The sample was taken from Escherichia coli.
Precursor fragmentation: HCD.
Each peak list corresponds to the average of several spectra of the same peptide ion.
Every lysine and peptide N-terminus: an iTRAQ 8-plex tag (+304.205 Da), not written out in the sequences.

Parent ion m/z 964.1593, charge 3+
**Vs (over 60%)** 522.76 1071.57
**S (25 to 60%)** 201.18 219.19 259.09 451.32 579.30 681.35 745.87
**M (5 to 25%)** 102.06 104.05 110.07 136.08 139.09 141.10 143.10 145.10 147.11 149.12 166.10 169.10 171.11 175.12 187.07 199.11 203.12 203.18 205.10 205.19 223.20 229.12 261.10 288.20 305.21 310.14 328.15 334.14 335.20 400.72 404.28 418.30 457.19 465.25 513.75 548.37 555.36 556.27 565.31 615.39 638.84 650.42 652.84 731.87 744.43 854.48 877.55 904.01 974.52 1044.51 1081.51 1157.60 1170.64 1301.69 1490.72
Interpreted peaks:
immonium E 102.06
immonium M 104.05
immonium H 110.07
internal-PT-CO 171.11
y1 175.12
internal-GE 187.07
internal-PT 199.11
internal-FG 205.10
internal-DL 229.12
internal-EE 259.09
y2 288.20
cleaved tag 305.21
internal-PTE-H2O 310.14
internal-PTE 328.15
internal-FGE 334.14
b3++ 335.20
b4++ 400.72
b1 418.30
internal-PTEE 457.19
b5++ 465.25
b6-H2O++ 513.75
b6++ 522.76
b2 555.36
internal-PTEEV 556.27
b7++ 579.30
y5 615.39
b8++ 652.84
b9++ 681.35
y6 744.43
b10++ 745.87
y8 974.52
b6 1044.51
y9 1071.57
b7 1157.60
y10 1170.64
y11 1301.69
b10 1490.72
Call: LHNMEDLFGEVMVPTEEVVEIR - 99%
Mods: only the fixed ones
Calculated monoisotopic mass: 2889.4559 Da
Intensity explained: 67%
Backbone bonds with an ion: 18 of 21
Protein: Transcription termination/antitermination protein NusG (nusG, P0AFG0)
Organism: Escherichia coli
Order not shown by the fragments: T15-E16, V18-E20